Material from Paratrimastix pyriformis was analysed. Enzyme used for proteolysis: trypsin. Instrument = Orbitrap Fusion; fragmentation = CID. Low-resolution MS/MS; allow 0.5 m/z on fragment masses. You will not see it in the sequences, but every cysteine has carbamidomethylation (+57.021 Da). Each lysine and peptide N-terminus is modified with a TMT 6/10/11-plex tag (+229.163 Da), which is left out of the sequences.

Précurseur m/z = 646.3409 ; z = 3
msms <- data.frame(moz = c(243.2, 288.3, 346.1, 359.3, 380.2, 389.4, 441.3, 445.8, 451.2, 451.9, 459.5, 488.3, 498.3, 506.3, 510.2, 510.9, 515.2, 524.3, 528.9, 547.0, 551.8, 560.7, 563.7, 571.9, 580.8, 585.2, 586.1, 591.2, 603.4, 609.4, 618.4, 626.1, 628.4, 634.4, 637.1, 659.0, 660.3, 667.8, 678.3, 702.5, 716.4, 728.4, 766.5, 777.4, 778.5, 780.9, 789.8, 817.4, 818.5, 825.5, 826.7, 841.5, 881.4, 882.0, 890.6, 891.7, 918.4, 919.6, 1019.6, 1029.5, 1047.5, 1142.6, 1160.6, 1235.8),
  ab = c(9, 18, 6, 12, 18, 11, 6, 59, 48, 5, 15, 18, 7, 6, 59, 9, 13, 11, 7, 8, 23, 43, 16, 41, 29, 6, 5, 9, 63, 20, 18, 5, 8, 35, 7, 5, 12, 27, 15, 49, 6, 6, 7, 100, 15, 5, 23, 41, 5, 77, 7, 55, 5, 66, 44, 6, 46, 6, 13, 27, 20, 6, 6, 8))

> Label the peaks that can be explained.
288.3 is y_2, 359.3 is y_3, 389.4 is b_5++, 488.3 is y_4, 510.2 is b_7++, 524.3 is y_9++, 551.8 is b_8-H2O++, 560.7 is b_8++, 580.8 is y_10++, 603.4 is y_5, 609.4 is b_9-H2O++, 618.4 is b_9++, 659.0 is b_10-H2O++, 667.8 is b_10++, 678.3 is b_4, 702.5 is y_6, 716.4 is b_11-H2O++, 777.4 is b_5, 778.5 is b_5 isotope, 789.8 is b_12++, 817.4 is y_7, 818.5 is y_7 isotope, 825.5 is b_13++, 882.0 is b_14++, 890.6 is b_6, 891.7 is b_6 isotope, 918.4 is y_8, 919.6 is y_8 isotope, 1019.6 is b_7, 1029.5 is y_9-H2O, 1047.5 is y_9, 1142.6 is y_10-H2O, 1160.6 is y_10, 1235.8 is b_9

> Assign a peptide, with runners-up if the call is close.
1. FDVSVIETDVDEALR (very high)

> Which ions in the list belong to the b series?
b4, b5, b6, b7, b8, b9, b10, b12, b13 and b14.

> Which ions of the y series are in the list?
y2, y3, y4, y5, y6, y7, y8, y9 and y10.